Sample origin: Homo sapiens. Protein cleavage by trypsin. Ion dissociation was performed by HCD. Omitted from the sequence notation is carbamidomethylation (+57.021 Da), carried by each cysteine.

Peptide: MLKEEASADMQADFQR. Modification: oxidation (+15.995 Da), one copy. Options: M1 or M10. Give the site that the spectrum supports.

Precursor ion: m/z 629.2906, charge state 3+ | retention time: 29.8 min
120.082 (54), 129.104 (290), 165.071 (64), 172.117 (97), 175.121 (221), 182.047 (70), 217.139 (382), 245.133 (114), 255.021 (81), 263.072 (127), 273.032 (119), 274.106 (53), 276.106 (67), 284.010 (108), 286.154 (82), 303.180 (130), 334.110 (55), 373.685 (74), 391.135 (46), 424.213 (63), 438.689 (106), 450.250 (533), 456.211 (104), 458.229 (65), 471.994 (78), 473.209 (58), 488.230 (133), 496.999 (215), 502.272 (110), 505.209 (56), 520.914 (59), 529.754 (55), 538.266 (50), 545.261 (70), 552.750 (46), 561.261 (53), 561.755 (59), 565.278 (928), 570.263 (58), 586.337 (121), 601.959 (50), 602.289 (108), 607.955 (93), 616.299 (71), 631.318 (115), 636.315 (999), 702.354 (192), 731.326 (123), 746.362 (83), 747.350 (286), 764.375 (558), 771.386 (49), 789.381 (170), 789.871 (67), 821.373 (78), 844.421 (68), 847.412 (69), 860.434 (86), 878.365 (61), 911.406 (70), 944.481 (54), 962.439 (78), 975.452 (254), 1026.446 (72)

The modification must be on M10, not on M1, to fit b6+ at 702.354, b7+ at 789.381 and b9+ at 975.452. The modified site is M10, giving MLKEEASADM[Oxidation]QADFQR.

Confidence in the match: 0.99
Peaks accounted for:
Imm-F: 120.082
y1+: 175.121
a2+: 217.139
b2+: 245.133
int DM[Oxidation]: 263.072
int SAD: 274.106
int M[Oxidation]Q: 276.106
y2-NH3+: 286.154
y2+: 303.180
int ADM[Oxidation]: 334.110
y6-H2O++: 373.685
y7-CH4SO++: 424.213
y3+: 450.250
y7++: 456.211
int KEEA: 458.229
b9++: 488.230
b4+: 502.272
y8-NH3++: 505.209
y4+: 565.278
parent-CH4SO+++: 607.955
b5+: 631.318
y5+: 636.315
b6+: 702.354
y6-H2O+: 746.362
y6-NH3+: 747.350
y6+: 764.375
b7+: 789.381
y14++: 821.373
y7-CH4SO+: 847.412
b8+: 860.434
y7+: 911.406
y8-CH4SO+: 962.439
b9+: 975.452
y8+: 1026.446